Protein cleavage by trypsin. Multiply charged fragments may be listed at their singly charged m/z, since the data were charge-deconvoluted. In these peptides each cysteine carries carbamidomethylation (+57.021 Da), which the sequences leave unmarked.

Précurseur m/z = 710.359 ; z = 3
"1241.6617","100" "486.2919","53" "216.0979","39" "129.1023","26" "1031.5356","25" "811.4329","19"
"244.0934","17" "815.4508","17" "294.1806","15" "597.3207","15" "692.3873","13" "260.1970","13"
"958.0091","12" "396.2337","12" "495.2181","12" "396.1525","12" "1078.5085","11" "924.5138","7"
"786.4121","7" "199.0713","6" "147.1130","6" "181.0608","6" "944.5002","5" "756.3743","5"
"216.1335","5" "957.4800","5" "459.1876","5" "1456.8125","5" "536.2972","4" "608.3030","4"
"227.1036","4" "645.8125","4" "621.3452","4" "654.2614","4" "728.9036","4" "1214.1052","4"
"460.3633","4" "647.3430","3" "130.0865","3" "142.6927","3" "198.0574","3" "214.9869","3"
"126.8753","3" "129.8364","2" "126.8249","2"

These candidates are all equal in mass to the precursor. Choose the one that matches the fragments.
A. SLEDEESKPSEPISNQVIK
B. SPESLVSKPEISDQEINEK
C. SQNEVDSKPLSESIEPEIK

The peptide is SQNEVDSKPLSESIEPEIK (C).

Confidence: almost certain, 99%
Assigned peaks:
1241.6617,y11
486.2919,y4
216.0979,b2
129.1023,y1-18
1031.5356,y9
244.0934,internal NE
815.4508,y7
597.3207,y5-18
260.1970,y2
786.4121,y14^2+
199.0713,b2-17
147.1130,y1
944.5002,y8
216.1335,internal SK
957.4800,y17^2+
459.1876,b4
1456.8125,y13
227.1036,internal EP
621.3452,y11^2+
728.9036,y13^2+
130.0865,y1-17